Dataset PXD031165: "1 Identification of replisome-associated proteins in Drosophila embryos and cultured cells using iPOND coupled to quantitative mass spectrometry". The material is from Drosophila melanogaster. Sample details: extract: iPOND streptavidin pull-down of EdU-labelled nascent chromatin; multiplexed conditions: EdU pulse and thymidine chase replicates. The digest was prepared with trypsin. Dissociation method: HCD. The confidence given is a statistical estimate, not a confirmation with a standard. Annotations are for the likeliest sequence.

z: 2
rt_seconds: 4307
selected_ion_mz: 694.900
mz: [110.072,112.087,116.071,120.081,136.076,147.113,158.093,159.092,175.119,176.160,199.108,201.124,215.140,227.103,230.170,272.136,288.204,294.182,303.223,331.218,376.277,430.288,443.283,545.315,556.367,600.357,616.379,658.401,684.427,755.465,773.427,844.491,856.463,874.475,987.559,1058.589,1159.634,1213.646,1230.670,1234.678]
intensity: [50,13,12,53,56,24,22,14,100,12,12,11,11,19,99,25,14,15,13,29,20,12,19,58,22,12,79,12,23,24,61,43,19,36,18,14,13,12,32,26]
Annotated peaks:
* 112.09 = R-NH3 immonium
* 158.09 = y1-NH3
* 175.12 = y1
* 215.14 = internal TL
* 230.17 = intact tag
* 272.14 = y2-NH3
* 303.22 = a1
* 331.22 = b1
* 430.29 = b2
* 545.32 = b3
* 616.38 = y5
* 658.40 = b4
* 773.43 = b5
* 844.49 = y7
* 856.46 = b6-H2O
* 874.48 = b6
* 987.56 = b7
* 1058.59 = y9
Best candidate: [+229.1629]-TVDIDTLINR (confidence 99%)
PTMs: a TMT 6/10/11-plex tag on the N-terminus; Share of listed intensity explained: 57%; Backbone bonds with an ion: 8 of 9; From protein: Mitochondrial ribosomal protein S11 (mRpS11, Q9VEN6); Precursor neutral mass: 1387.785 Da; Order not fixed by the main ion series: I8-N9